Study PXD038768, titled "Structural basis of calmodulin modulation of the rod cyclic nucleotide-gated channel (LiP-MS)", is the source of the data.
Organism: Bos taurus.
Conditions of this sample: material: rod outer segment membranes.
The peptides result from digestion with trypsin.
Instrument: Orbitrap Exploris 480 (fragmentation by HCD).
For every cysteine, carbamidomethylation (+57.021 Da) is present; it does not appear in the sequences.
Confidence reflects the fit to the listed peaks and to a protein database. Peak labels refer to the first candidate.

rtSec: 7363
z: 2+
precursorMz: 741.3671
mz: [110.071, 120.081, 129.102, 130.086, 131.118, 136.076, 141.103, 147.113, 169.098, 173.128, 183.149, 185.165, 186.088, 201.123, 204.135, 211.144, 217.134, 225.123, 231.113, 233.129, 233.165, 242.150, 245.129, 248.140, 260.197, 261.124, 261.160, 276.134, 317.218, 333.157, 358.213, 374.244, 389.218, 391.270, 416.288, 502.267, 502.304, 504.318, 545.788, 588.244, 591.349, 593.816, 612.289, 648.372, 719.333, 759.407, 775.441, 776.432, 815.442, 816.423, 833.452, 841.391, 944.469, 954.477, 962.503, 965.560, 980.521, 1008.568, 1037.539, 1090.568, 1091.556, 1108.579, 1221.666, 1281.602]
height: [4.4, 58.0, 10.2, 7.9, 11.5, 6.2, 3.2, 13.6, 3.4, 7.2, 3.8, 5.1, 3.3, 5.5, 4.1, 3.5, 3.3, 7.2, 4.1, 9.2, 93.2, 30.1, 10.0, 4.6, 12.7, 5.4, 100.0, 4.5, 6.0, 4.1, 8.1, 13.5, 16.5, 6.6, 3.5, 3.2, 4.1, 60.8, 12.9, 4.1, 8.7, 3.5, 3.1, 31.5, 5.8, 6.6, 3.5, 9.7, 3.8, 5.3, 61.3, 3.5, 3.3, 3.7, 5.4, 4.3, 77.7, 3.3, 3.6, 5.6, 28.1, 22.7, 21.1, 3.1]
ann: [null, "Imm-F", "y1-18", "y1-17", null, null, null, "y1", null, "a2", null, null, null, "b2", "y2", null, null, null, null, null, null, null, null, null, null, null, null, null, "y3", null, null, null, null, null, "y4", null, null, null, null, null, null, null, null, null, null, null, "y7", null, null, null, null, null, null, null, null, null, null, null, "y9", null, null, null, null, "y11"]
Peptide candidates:
1. LSDEDFMEVVLGK, probability 75%
2. none of these, probability 25%
Measured neutral mass: 1480.720 Da